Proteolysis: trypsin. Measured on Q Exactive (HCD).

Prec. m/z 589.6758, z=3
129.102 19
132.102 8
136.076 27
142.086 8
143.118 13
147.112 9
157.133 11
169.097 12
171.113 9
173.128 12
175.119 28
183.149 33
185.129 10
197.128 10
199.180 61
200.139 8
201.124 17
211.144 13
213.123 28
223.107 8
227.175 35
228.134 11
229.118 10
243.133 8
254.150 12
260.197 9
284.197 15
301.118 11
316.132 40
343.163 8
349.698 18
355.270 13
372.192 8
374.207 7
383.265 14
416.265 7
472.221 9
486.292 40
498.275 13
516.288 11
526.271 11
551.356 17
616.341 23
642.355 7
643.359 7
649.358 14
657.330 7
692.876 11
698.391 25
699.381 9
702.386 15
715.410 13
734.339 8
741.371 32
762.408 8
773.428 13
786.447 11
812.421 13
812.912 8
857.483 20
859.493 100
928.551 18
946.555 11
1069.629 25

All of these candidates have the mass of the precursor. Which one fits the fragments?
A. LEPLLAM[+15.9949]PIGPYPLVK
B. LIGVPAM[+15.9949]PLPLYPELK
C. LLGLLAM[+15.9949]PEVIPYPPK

B

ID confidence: very high, 99%
Peak labels:
| m/z | ion |
|---|---|
| 859.493 | y7 |
| 199.180 | a2 |
| 316.132 | internal-PAM[+15.9949] |
| 486.292 | y4 |
| 227.175 | b2 |
| 136.076 | Y immonium |
| 1069.629 | y9 |
| 698.391 | b7 |
| 129.102 | y1-H2O |
| 551.356 | b6 |
| 284.197 | b3 |
| 383.265 | b4 |
| 649.358 | y5 |
| 355.270 | a4 |
| 254.150 | internal-GVP |
| 692.876 | y12^2+ |
| 526.271 | internal-PAM[+15.9949]PL |
| 147.112 | y1 |
| 260.197 | y2 |
| 762.408 | y14-NH3^2+ |
| 374.207 | internal-PLY |